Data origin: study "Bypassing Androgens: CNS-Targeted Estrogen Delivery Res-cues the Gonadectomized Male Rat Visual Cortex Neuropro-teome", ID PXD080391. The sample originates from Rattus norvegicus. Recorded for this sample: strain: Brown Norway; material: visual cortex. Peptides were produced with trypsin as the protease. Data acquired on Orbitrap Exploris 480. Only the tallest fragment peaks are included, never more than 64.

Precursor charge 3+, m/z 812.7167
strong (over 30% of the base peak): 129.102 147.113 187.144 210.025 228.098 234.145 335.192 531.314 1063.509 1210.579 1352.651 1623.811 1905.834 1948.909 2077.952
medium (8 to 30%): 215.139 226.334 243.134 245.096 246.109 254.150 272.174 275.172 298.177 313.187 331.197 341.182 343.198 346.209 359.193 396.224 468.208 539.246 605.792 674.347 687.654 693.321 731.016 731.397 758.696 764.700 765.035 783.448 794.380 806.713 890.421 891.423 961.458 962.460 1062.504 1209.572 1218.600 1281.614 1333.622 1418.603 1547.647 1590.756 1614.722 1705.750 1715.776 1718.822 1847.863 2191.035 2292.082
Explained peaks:
ion	m/z
y1	147.113
y2	234.145
y3	335.192
y5	531.314
y7	731.397
y10	1062.504
y11	1218.600
y12	1333.622
y15	1718.822
y16	1847.863
y17	1948.909
y18	2077.952
y19	2191.035
y19^3+	731.016
y20	2292.082
y20^3+	764.700
b3	246.109
b4	359.193
b15	1705.750
b17	1905.834
y1-H2O	129.102
b3-H2O	228.098
b4-H2O	341.182
a4	331.197
parent-H2O^3+	806.713
internal TI-CO	187.144
internal TI	215.139
internal IE	243.134
internal PVT	298.177
y20^3+ isotope	765.035
Interpretation: GSTIETEQKEDRSEDAEPVTSK
ID confidence: secure
Mods: none
Chemical formula: C98H162N28O44
Calculated mass: 2435.1300 Da
Precursor mass error: -0.7 ppm
Organism: Rattus norvegicus
Precursor neutral mass: 2435.128 Da